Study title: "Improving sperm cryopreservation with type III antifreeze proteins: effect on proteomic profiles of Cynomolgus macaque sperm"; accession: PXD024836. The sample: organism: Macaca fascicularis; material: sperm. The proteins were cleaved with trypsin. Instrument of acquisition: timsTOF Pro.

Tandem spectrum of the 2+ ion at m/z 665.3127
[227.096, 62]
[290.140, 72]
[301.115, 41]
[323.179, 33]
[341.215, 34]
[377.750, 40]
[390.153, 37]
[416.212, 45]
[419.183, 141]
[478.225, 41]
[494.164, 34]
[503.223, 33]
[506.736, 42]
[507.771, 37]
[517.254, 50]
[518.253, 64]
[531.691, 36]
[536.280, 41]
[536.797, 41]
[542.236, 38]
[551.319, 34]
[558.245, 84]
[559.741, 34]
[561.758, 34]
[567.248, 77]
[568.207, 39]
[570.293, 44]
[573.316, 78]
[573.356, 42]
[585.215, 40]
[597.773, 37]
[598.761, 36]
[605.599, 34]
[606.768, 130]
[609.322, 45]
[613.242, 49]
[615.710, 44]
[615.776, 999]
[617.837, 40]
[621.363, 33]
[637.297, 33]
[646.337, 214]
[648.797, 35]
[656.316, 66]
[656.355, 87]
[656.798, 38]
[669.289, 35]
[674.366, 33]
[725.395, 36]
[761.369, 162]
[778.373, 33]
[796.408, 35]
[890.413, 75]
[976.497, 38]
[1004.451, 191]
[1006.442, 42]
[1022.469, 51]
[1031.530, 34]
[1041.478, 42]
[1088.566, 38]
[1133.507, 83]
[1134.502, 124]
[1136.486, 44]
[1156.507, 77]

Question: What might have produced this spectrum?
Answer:
#1 VPENEDKVEDR: high, 99%

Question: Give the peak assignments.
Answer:
  290.14 y2
  419.18 y3
  518.25 y4
  558.25 y9-H2O++
  567.25 y9++
  606.77 y10-H2O++
  615.78 y10++
  646.34 y5
  656.80 prec-NH3++
  761.37 y6
  890.41 y7
  1004.45 y8
  1022.47 b9-H2O
  1133.51 y9

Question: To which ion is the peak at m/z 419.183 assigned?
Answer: The peak at m/z 419.183 belongs to y3, i.e. the last 3 residues (EDR), charge 1+.

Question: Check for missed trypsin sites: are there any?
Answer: Missed cleavage count: 1; located after K7.

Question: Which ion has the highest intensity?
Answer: m/z 615.776 corresponds to y10++, i.e. the last 10 residues (PENEDKVEDR), charge 2+.

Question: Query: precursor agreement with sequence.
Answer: The calculated value is m/z 665.3177, and the resulting error is -7.5 ppm.